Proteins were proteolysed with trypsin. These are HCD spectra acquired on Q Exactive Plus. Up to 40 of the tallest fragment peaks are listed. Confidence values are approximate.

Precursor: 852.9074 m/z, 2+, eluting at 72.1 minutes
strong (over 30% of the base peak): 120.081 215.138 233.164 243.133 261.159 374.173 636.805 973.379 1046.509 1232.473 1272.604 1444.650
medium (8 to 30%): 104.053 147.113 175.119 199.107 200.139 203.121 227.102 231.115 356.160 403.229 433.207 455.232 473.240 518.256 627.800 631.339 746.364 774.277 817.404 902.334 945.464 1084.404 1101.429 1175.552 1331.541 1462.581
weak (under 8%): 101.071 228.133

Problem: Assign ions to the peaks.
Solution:
y(1): 175.119
y(3): 403.229
y(4): 518.256
y(5): 631.339
y(6): 746.364
y(7): 817.404
y(8): 945.464
y(9): 1046.509
y(10): 1175.552
y(11): 1272.604
y(11)(2+): 636.805
y(13): 1444.650
b(2): 261.159
b(4): 433.207
y(11)-18(2+): 627.800
a(2): 233.164
int. PE-28: 199.107
int. PE: 227.102
imm Q: 101.071
imm F: 120.081

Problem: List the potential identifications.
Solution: FIGDPETQADIDVER
Estimated confidence: high
Next best: none in contention